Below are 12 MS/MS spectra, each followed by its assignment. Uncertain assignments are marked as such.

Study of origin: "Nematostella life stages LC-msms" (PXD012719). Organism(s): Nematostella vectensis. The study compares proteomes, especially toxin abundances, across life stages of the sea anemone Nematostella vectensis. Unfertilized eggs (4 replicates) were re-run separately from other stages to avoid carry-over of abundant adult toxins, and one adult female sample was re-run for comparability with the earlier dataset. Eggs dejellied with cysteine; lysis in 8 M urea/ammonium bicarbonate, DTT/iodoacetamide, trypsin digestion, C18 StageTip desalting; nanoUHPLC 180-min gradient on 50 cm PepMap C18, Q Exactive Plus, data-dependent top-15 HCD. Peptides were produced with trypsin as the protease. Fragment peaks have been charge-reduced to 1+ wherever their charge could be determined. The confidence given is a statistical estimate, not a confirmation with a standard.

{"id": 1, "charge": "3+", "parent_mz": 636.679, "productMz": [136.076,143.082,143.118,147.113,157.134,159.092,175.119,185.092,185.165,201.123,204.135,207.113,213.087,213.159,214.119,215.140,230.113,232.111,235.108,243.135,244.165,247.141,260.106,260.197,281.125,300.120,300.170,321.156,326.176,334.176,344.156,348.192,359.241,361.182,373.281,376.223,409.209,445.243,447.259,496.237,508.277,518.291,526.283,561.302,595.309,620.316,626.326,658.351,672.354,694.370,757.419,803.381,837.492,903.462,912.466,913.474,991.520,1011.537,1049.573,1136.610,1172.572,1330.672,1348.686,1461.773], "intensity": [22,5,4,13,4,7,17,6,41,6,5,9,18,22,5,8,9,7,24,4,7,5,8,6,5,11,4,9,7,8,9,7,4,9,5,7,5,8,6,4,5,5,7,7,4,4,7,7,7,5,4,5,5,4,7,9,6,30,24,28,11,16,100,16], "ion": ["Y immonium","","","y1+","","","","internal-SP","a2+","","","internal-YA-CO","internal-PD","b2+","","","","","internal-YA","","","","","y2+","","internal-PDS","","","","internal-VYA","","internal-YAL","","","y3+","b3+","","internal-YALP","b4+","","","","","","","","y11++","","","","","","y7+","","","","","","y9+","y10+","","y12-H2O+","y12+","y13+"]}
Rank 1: IVYALPDSPDGNH(cam)VLLK (moderate)

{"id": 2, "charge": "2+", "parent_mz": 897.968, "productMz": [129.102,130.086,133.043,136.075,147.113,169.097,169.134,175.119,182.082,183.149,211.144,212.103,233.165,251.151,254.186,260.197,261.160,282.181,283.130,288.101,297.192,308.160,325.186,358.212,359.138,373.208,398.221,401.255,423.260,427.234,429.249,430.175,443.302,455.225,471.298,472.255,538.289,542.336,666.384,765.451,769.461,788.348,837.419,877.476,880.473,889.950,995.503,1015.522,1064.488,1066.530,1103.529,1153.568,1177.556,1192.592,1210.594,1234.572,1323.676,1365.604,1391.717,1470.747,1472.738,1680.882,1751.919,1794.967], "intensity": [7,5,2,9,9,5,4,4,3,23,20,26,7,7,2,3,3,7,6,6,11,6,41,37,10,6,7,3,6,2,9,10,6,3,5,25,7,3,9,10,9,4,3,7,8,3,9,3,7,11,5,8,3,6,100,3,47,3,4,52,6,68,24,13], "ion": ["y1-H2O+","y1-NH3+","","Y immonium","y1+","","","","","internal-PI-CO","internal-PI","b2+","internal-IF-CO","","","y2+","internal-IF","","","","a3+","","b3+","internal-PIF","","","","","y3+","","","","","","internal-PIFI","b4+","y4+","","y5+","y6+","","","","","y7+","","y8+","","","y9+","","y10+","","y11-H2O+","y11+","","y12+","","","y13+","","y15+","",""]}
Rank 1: (carb)-APIFIGSADDVKDYLK (strong)
Monoisotopic mass: 1793.9200 Da
Intensity explained: 73%
Source protein: Fructose-1,6-bisphosphatase isozyme 2 (NEMVEDRAFT_v1g172491, A7SNH7)
Protein positions: 312-327

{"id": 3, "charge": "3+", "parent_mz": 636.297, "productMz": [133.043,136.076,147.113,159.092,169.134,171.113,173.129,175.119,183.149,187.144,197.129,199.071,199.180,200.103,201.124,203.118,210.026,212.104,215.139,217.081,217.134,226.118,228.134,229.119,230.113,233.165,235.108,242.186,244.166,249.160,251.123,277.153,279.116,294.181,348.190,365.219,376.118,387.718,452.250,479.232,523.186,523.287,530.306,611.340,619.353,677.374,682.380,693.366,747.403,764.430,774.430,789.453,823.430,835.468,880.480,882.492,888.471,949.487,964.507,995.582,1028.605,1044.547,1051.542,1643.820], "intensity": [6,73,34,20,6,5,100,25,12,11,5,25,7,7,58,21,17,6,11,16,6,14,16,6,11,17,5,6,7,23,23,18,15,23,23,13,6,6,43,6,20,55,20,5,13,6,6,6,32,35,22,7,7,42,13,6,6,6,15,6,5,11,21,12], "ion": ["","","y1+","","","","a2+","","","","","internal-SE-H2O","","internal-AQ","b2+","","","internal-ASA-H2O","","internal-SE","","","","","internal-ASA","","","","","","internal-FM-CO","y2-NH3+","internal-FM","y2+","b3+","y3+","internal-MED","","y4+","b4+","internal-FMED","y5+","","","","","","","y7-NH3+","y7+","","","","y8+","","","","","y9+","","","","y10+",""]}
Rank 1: TVFMEDMSEAQLASAFK selected as M+2 (very strong)
Monoisotopic mass: 1903.8696 Da
Intensity explained: 57%
Source protein: Ubiquitin carboxyl-terminal hydrolase (NEMVEDRAFT_v1g189407, A7SFZ8)
Protein positions: 86-102

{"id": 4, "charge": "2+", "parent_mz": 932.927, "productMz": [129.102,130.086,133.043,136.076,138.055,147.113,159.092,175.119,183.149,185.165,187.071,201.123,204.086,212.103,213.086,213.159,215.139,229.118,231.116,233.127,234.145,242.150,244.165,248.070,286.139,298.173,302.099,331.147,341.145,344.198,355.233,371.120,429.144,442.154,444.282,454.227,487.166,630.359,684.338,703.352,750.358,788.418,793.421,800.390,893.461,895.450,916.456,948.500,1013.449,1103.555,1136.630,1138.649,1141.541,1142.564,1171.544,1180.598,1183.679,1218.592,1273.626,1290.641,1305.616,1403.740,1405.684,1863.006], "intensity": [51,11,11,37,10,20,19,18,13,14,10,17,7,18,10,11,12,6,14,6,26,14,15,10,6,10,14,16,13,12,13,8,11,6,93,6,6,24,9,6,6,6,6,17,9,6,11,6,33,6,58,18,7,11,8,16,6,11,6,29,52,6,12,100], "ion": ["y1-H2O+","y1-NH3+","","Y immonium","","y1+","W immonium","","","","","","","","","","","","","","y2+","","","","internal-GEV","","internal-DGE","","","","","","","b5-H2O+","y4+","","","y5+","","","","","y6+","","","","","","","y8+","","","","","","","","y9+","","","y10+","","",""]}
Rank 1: ASDGEVSDFYYWPISK selected as M+1 (very strong)
Monoisotopic mass: 1862.8363 Da
Intensity explained: 35%
Source protein: Nudix hydrolase domain-containing protein (NEMVEDRAFT_v1g80173, A7RFF7)
Protein positions: 242-257

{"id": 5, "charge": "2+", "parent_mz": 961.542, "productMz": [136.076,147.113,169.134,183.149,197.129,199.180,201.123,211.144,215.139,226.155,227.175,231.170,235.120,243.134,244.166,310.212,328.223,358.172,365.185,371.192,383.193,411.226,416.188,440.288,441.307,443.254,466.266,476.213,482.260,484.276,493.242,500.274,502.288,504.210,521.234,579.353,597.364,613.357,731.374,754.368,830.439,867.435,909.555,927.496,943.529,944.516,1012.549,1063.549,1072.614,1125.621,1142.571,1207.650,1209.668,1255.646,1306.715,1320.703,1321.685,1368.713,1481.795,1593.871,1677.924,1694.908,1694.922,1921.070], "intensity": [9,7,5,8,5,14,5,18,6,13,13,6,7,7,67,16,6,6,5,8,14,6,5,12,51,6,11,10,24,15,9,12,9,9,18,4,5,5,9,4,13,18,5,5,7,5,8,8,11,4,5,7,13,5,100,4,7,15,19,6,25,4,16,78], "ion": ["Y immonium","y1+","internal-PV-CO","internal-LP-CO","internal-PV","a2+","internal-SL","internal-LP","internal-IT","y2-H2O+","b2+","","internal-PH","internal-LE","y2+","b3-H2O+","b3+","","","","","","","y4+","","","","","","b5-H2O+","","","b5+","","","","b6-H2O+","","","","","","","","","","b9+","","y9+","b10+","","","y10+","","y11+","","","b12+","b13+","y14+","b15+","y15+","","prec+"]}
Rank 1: LITSSLPHYLENLPVPK selected as M+1 (very strong)
Monoisotopic mass: 1920.0720 Da
Intensity explained: 62%
Source protein: Iron sulphur domain-containing protein (NEMVEDRAFT_v1g100297, A7S115)
Protein positions: 7-23

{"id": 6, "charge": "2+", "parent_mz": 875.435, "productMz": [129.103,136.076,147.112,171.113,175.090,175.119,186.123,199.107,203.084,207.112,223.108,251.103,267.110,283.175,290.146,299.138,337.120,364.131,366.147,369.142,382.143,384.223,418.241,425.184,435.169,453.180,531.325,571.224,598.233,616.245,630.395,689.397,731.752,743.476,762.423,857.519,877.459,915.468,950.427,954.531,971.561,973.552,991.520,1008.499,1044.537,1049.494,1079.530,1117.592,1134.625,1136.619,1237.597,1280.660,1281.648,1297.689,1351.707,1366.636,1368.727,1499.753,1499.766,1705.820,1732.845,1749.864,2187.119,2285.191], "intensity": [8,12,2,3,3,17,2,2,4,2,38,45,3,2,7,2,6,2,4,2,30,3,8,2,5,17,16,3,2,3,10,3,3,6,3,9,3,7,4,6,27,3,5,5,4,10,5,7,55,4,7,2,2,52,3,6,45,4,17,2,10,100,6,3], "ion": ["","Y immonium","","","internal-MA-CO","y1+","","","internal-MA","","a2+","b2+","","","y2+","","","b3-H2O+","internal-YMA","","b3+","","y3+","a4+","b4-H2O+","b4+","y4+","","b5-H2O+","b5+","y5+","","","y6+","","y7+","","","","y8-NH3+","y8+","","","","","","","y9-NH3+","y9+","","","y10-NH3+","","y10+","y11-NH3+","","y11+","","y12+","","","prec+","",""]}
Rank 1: SYMAYYNNLVLKDR (very strong)
Monoisotopic mass: 1748.8556 Da
Intensity explained: 80%
Source protein: Vitellogenin (NEMVEDRAFT_v1g205229, A7S177)
Protein positions: 678-691

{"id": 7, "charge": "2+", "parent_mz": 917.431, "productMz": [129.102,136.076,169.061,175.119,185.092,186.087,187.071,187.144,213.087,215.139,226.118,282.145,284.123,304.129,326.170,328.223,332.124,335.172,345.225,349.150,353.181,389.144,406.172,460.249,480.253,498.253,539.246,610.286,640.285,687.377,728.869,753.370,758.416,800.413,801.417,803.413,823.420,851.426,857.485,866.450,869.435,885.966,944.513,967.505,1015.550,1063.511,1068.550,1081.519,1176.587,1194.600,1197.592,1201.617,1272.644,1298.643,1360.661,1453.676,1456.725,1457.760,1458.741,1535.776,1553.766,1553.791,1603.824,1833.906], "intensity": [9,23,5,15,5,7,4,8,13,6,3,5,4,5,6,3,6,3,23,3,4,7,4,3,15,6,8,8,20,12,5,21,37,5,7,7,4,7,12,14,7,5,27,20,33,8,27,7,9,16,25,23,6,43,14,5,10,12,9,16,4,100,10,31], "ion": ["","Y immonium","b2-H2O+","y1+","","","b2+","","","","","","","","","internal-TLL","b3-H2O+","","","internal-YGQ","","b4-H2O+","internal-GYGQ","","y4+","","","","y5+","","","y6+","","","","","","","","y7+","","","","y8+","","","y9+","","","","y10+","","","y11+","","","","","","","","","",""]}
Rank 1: EGYGQTETTLLC(cam)GTFR selected as M+1 (very strong)
Monoisotopic mass: 1831.8411 Da
Intensity explained: 31%

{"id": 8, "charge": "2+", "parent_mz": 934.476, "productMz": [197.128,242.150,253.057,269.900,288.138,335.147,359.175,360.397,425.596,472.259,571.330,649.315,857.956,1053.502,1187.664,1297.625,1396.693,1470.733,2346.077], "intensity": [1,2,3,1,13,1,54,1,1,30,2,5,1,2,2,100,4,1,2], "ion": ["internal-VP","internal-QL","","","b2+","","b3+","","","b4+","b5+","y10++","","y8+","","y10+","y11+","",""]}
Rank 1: (carb)-LMALVPFMTEFQLER (weak)

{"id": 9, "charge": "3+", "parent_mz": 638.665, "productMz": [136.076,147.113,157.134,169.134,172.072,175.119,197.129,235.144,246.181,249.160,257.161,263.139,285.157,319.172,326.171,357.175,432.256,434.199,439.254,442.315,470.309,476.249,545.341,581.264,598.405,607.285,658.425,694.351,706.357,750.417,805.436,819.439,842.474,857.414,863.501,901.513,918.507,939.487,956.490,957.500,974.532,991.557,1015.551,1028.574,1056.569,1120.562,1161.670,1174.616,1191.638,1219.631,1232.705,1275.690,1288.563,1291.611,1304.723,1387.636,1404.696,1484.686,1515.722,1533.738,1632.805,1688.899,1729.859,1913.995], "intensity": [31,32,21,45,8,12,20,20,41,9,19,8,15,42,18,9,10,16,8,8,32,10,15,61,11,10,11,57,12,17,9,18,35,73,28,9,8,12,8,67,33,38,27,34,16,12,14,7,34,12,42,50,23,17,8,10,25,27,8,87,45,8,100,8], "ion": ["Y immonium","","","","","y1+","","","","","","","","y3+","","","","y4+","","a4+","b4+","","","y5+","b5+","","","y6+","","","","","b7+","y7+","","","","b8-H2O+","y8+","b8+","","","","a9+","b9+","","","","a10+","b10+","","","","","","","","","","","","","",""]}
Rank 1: RSLLKEDDVYIFDSGR selected as M+1 (very strong)
Monoisotopic mass: 1911.9690 Da
Intensity explained: 35%
Source protein: Gelsolin-like domain-containing protein (NEMVEDRAFT_v1g243391, A7S7K4)
Protein positions: 299-314

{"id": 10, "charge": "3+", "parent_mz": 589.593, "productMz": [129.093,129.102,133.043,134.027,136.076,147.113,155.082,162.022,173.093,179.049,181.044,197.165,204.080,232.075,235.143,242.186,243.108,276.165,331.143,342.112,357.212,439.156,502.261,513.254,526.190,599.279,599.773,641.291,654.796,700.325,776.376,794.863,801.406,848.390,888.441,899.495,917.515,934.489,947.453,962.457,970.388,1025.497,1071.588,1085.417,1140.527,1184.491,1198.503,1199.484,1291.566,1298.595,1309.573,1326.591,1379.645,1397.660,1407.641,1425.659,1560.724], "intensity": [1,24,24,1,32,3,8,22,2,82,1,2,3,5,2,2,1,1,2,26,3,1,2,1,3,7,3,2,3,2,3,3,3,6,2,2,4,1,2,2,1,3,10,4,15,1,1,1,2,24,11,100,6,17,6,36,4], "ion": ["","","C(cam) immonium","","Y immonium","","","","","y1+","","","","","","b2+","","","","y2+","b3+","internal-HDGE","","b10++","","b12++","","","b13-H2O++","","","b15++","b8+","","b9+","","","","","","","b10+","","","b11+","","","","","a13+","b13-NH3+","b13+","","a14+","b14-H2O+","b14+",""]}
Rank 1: KLDSTNAASHDGEVYC(cam) (very strong)
Monoisotopic mass: 1765.7577 Da
Intensity explained: 74%

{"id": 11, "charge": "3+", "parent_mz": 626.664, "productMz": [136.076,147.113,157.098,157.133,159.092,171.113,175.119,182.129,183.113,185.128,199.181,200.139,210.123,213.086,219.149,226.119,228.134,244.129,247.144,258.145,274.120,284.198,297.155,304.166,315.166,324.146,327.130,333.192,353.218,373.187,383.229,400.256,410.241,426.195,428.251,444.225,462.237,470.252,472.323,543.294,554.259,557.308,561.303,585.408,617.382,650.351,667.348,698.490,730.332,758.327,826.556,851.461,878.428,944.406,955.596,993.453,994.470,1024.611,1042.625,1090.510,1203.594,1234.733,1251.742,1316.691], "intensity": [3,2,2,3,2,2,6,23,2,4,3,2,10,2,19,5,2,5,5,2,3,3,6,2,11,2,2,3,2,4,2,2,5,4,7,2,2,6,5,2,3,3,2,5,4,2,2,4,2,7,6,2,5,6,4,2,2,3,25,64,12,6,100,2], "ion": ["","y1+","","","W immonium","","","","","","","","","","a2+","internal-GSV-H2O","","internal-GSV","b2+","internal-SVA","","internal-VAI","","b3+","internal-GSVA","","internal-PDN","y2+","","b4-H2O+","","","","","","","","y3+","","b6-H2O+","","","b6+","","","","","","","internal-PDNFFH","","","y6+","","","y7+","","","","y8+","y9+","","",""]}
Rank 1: VFGSVAIIPDNFFHWK selected as M+1 (very strong)
Monoisotopic mass: 1875.9672 Da
Intensity explained: 37%
Source protein: NADH dehydrogenase [ubiquinone] 1 alpha subcomplex assembly factor 3 (NEMVEDRAFT_v1g212760, A7SIF4)
Protein positions: 68-83

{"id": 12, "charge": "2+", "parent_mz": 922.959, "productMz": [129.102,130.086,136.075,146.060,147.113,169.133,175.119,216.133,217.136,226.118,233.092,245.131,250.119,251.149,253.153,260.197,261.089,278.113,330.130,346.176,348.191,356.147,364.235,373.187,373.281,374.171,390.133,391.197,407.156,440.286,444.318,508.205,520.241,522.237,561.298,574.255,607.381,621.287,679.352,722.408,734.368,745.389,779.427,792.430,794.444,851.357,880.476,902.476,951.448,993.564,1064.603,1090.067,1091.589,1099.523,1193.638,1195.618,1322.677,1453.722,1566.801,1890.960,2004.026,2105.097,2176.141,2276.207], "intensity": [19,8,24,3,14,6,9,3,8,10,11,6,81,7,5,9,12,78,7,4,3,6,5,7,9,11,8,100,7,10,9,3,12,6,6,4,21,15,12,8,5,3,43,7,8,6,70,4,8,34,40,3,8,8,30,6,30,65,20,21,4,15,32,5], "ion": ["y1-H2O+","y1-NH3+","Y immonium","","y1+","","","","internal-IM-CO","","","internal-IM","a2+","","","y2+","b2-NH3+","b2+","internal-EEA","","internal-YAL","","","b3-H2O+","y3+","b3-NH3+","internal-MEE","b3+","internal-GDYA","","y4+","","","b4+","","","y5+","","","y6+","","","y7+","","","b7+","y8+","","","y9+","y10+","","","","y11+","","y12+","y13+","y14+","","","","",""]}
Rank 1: NYIMEEAITGDYALIK selected as M+1 (very strong)
Monoisotopic mass: 1842.9074 Da
Intensity explained: 75%
Source protein: Succinyl-CoA:3-ketoacid-coenzyme A transferase (NEMVEDRAFT_v1g180278, A7RNT1)
Protein positions: 196-211